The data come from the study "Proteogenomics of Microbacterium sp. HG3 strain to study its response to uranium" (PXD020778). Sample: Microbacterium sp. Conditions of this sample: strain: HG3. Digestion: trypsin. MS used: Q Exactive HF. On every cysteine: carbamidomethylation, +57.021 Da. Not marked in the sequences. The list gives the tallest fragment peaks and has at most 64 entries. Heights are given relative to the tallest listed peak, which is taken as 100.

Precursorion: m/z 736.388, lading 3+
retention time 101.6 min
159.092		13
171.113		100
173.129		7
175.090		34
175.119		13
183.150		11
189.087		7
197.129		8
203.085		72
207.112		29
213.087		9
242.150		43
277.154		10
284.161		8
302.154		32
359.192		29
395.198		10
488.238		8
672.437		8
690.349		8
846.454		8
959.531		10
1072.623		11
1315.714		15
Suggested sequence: GLAYDTSLAGWLLRPSFPDK [good, 90%]
Modifications: none | Elemental formula: C103H155N25O29 | Monoisotopic mass: 2206.1423 Da | Bond coverage: 8 of 19 | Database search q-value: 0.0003 | Measured neutral mass: 2206.142 Da
Annotated peaks: 159.09 W immonium | 171.11 b2 | 189.09 internal TS | 213.09 internal PD | 242.15 b3 | 359.19 y3 | 690.35 y6 | 846.45 y7 | 959.53 y8 | 1072.62 y9 | 1315.71 y11